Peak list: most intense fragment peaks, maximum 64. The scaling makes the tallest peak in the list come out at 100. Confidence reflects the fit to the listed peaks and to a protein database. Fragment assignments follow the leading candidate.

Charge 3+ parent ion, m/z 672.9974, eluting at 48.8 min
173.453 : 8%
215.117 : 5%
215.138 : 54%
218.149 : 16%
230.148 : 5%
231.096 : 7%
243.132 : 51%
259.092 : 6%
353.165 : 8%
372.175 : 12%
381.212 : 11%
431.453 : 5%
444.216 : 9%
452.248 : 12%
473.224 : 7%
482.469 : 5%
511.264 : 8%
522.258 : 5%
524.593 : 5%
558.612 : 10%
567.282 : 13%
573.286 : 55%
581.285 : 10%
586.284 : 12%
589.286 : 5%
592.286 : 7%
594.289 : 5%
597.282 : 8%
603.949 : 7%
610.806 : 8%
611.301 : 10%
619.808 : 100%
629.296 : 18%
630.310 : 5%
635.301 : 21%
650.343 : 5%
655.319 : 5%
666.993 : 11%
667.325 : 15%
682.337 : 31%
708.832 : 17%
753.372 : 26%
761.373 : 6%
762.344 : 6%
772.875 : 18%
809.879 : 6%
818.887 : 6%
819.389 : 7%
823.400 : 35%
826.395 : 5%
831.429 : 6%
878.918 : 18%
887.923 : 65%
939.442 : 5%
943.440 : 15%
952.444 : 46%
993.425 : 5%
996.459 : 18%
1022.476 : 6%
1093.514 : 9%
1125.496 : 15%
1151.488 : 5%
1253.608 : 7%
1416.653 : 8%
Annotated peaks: 218.149 -> y2+, 381.212 -> y3+, 452.248 -> y4+, 581.285 -> y5+, 682.337 -> y6+, 753.372 -> y7+, 939.442 -> y9+, 996.459 -> y10+, 1125.496 -> y11+, 1253.608 -> y12+, 1416.653 -> y13+, 708.832 -> y13++, 772.875 -> y14++, 823.400 -> y15++, 887.923 -> y16++, 592.286 -> y16+++, 952.444 -> y17++, 635.301 -> y17+++, 243.132 -> b2+, 372.175 -> b3+, 473.224 -> b4+, 511.264 -> b8++, 597.282 -> b10++, 818.887 -> b15++, 878.918 -> y16-H2O++, 943.440 -> y17-H2O++, 809.879 -> b15-H2O++, 215.138 -> a2+, 666.993 -> precursor-H2O+++, 667.325 -> precursor-NH3+++, 230.148 -> int. TK, 231.096 -> int. ET, 259.092 -> int. EE, 819.389 -> b15++ isotope
Ranking: {"IEETKYKEGDAATEAYAK": "99%"}
Formula: C88H137N21O33 | Precursor error: +0.8 ppm | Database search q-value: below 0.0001 | Organism: [Clostridium] asparagiforme

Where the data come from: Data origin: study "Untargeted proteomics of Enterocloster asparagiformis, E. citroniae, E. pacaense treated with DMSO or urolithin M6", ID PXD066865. Experimental condition: material: cell lysate; treatment: vehicle (DMSO); time: 4 h. Enzyme: trypsin. Spectrometer: Orbitrap Fusion.